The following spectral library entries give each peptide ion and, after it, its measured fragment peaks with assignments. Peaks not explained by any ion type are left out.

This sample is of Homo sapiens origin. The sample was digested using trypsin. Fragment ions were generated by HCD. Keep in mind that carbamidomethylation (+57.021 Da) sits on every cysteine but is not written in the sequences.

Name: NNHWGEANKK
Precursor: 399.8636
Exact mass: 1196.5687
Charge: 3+
| Product m/z | intensity | annotation |
| --- | --- | --- |
| 102.056 | 18 | imm. E |
| 110.072 | 32 | imm. H |
| 129.102 | 100 | y1-18 |
| 130.086 | 18 | y1-17 |
| 147.113 | 26 | y1 |
| 159.092 | 9 | imm. W |
| 212.067 | 7 | b2-17 |
| 230.648 | 21 | y4^2+ |
| 275.205 | 11 | y2 |
| 286.164 | 3 | y5-18^2+ |
| 348.143 | 3 | b3-18 |
| 349.125 | 3 | b3-17 |
| 366.152 | 7 | b3 |
| 389.252 | 14 | y3 |
| 394.188 | 13 | parent-17^3+ |
| 416.717 | 10 | y7^2+ |
| 443.263 | 19 | y4-17 |
| 460.287 | 28 | y4 |
| 485.250 | 10 | y8^2+ |
| 485.749 | 10 | y8^2+ iso1 |
| 533.755 | 7 | y9-17^2+ |
| 542.265 | 14 | y9^2+ |
| 589.331 | 3 | y5 |
| 592.229 | 4 | b5-17 |
| 646.353 | 15 | y6 |
| 832.432 | 12 | y7 |
Reliability: near certain

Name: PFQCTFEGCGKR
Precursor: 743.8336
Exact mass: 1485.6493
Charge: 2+
| Product m/z | intensity | annotation |
| --- | --- | --- |
| 175.119 | 43 | y1 |
| 217.133 | 67 | a2 |
| 245.128 | 51 | b2 |
| 276.133 | 8 | int. FQ |
| 373.186 | 77 | b3 |
| 533.220 | 7 | b4 |
| 577.286 | 37 | y5 |
| 612.761 | 32 | y10-18^2+ |
| 613.261 | 52 | y10-17^2+ |
| 621.765 | 36 | y10^2+ |
| 689.312 | 24 | y6-17 |
| 695.307 | 48 | y11^2+ |
| 706.328 | 33 | y6 |
| 734.831 | 9 | parent-18^2+ |
| 735.330 | 43 | parent-17^2+ |
| 781.319 | 6 | b6 |
| 853.399 | 33 | y7 |
| 910.372 | 8 | b7 |
| 954.449 | 54 | y8 |
| 1114.483 | 100 | y9 |
| 1225.508 | 10 | y10-17 |
| 1242.540 | 57 | y10 |
| 1389.581 | 7 | y11 |
Reliability: near certain